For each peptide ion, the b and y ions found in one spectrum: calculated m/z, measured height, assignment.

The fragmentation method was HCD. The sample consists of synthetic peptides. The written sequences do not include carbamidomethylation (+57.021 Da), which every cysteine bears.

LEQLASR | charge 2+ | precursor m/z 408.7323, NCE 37
175.119 96 y1
243.134 23 b2
262.151 38 y2
333.188 77 y3
371.193 11 b3
446.272 74 y4
574.331 100 y5
703.373 71 y6

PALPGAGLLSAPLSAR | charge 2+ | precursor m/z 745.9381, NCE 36
169.097 100 b2
175.119 7 y1
246.156 2 y2
282.181 18 b3
333.188 3 y3
379.234 3 b4
436.255 1 b5
446.272 1 y4
464.285 2 y9++
507.293 2 b6
543.325 22 y5
564.314 2 b7
605.351 22 y13++
614.362 15 y6
661.893 2 y14++
701.394 47 y7
814.478 43 y8
927.562 11 y9
984.584 29 y10
1055.621 11 y11
1112.642 24 y12
1209.695 93 y13
1322.779 3 y14
1393.816 2 y15

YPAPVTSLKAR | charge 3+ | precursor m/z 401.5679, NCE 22
246.156 1 y2
261.123 11 b2
287.687 1 y5++
332.160 5 b3
338.211 3 y6++
374.251 4 y3
387.745 3 y7++
436.272 95 y8++
471.790 74 y9++
487.335 3 y4
520.317 100 y10++
528.282 3 b5
574.367 4 y5
675.415 9 y6
774.483 3 y7
871.536 8 y8

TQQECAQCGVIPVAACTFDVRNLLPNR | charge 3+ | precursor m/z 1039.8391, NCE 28
175.119 5 y1
230.114 27 b2
358.172 15 b3
386.215 8 y3
441.767 1 y7++
487.215 14 b4
491.301 9 y8++
612.383 1 y5
622.349 2 y10++
647.245 6 b5
672.873 2 y11++
718.282 7 b6
726.426 1 y6
752.888 3 y12++
788.407 9 y13++
823.925 11 y14++
846.341 7 b7
873.459 2 y15++
921.986 100 y16++
978.528 33 y17++
981.595 14 y8
1006.372 4 b8
1028.062 7 y18++
1056.573 39 y19++
1063.393 2 b9
1136.588 39 y20++
1162.462 7 b10
1200.617 21 y21++
1236.136 20 y22++
1275.546 5 b11
1316.151 15 y23++
1380.673 13 y24++
1444.702 6 y25++

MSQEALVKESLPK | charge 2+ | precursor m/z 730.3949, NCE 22
147.113 5 y1
219.080 3 b2
244.166 100 y2
357.250 11 y3
444.282 19 y4
476.181 17 b4
547.218 17 b5
557.329 6 y10++
573.324 13 y5
621.359 31 y11++
660.302 15 b6
664.875 35 y12++
701.419 31 y6
759.371 21 b7
800.488 34 y7
913.572 34 y8
984.609 33 y9
1016.508 16 b9
1113.651 20 y10
1216.624 37 b11

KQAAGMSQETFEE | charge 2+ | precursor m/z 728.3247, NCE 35
148.060 100 y1
257.161 21 b2
328.198 32 b3
337.668 7 b7++
399.235 43 b4
401.697 7 b8++
424.171 29 y3
456.257 29 b5
466.219 21 b9++
516.743 18 b10++
525.219 7 y4
587.297 100 b6
674.329 46 b7
802.388 57 b8
931.430 54 b9
1032.478 61 b10
1179.546 29 b11

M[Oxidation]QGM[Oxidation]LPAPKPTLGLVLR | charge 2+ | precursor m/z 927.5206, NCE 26
175.119 9 y1
276.101 4 b2
333.123 4 b3
480.158 17 b4
557.377 4 y5
593.242 17 b5
631.403 13 y12++
687.945 9 y13++
761.332 9 b7
761.463 9 y14++
789.974 22 y15++
854.003 4 y16++
868.561 26 y8
1093.709 30 y10
1261.799 100 y12
1374.883 9 y13

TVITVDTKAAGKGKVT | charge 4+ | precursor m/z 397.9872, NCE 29
120.066 12 y1
197.127 9 y6+++
201.123 65 b2
219.134 8 y2
295.187 2 y6++
314.207 4 b3
320.866 18 y10+++
330.706 3 y7++
347.229 2 y3
366.224 8 y8++
392.231 7 y12+++
404.250 11 y4
415.255 2 b4
425.914 15 y13+++
429.750 2 b8++
430.272 13 y9++
457.605 3 b14+++
463.608 11 y14+++
480.795 39 y10++
514.324 5 b5
529.298 28 b11++
532.345 2 y5
538.309 66 y11++
587.843 75 y12++
589.367 13 y6
629.350 10 b6
638.367 100 y13++
660.404 15 y7
694.909 3 y14++
731.441 24 y8
858.493 1 b8
859.536 5 y9
960.584 3 y10
1057.589 2 b11
1075.611 6 y11

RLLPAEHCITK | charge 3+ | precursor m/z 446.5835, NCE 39
147.113 25 y1
240.668 1 b4++
248.160 21 y2
270.192 28 b2
329.671 6 y5++
361.245 4 y3
383.277 100 b3
409.238 33 b7++
478.237 2 y8++
480.329 3 b4
489.253 11 b8++
521.275 16 y4
551.366 30 b5
658.334 9 y5
680.409 78 b6
787.377 3 y6
817.468 15 b7
858.414 2 y7